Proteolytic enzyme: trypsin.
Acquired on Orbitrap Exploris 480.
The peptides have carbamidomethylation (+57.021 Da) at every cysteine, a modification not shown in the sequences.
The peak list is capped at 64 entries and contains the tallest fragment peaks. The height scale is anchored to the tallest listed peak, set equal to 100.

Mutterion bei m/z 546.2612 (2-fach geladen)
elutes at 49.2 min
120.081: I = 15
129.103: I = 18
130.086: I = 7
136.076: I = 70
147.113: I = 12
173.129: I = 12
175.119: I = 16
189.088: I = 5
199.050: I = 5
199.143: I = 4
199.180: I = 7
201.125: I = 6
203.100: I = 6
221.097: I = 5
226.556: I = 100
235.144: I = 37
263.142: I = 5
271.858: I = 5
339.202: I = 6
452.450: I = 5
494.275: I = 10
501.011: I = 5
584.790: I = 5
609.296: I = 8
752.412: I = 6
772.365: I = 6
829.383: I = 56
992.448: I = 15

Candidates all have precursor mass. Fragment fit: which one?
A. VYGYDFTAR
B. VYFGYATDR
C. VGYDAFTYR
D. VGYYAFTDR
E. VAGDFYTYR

VYGYDFTAR, labeled A. Ion types: b and y; matched: 7 for A, 4 for B, 3 for C, 4 for D and 2 for E.

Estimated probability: 0.99
Explained peaks: 120.081 (imm(F)) | 136.076 (imm(Y)) | 175.119 (y1) | 235.144 (a2) | 263.142 (b2) | 494.275 (y4) | 609.296 (y5) | 772.365 (y6) | 829.383 (y7) | 992.448 (y8)